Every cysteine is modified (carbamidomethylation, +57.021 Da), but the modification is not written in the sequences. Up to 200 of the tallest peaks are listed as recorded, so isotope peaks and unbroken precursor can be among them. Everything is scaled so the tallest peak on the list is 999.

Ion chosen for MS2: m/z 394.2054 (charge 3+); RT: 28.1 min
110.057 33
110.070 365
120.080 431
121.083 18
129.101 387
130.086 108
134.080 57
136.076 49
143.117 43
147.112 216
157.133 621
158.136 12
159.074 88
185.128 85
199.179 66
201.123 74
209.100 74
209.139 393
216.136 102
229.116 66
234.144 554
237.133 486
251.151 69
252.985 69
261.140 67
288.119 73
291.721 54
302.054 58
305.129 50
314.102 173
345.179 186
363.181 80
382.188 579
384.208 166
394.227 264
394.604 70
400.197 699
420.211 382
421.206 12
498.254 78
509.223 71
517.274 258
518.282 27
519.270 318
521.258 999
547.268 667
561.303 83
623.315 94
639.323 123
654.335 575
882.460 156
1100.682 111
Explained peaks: y1+ +K at 147.112, y2+ +S at 234.144, y3+ +E at 363.181, y4+ +G at 420.211, y5+ +T at 521.258, y7+++ +FI at 261.140, b2+ +HV at 237.133, b3+ +Y at 400.197, b4+ +F at 547.268, y1-H2O+ at 129.101, y1-NH3+ at 130.086, y2-H2O+ at 216.136, y3-H2O+ at 345.179, b3-H2O+ at 382.188, a2+ at 209.139, a4+ at 519.270, int. TG at 159.074, int. TGE at 288.119, imm. H at 110.070, imm. F at 120.080, imm. Y at 136.076, imm. F 13C at 121.083
Sequence: HVYFITGESK
Match confidence: 99%
Next best: n/a
PTMs: none | Error: +1.6 ppm | Bonds covered: 8 of 9 | Organism: Drosophila melanogaster | Neutral mass: 1179.594 Da | Residues whose order the peaks leave open: H1-V2

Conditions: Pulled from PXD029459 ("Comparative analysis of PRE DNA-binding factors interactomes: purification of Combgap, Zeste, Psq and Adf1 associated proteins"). The sample was obtained from Drosophila melanogaster. Sample details: strain: S2 cells; material: nuclear extract; extract: immunoprecipitation eluate. Protein cleavage by trypsin. Measurements were performed with Orbitrap Fusion Lumos as the instrument.